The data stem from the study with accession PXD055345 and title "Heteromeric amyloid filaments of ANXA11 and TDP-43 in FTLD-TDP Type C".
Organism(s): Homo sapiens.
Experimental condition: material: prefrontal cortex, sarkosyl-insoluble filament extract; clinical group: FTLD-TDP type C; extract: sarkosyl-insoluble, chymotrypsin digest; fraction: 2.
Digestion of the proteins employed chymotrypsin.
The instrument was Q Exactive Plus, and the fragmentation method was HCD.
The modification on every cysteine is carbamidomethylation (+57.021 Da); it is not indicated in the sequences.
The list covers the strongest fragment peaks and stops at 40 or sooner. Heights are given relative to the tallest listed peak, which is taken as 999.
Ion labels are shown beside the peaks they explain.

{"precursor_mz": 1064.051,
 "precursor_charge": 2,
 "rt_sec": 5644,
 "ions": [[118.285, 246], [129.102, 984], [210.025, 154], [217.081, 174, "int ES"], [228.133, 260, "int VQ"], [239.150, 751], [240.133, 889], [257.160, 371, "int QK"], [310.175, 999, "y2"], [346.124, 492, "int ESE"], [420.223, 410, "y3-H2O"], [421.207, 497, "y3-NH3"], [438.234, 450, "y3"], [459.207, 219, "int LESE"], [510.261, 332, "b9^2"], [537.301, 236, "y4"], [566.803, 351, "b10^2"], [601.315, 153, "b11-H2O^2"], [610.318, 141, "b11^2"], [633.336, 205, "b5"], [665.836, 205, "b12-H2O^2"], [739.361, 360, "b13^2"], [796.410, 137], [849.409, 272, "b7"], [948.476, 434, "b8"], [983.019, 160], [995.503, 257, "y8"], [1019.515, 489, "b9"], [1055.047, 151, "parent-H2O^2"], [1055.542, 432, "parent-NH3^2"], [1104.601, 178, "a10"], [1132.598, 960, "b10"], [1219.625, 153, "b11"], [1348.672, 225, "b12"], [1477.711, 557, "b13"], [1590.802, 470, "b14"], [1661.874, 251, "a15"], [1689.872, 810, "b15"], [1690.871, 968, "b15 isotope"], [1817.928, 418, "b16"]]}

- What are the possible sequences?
  RAYLESEVAISEELVQKY
Posterior probability: 99%
Alternatives: none close

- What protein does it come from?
  Reticulon-4 (RTN4, Q9NQC3), residues 1074 to 1091.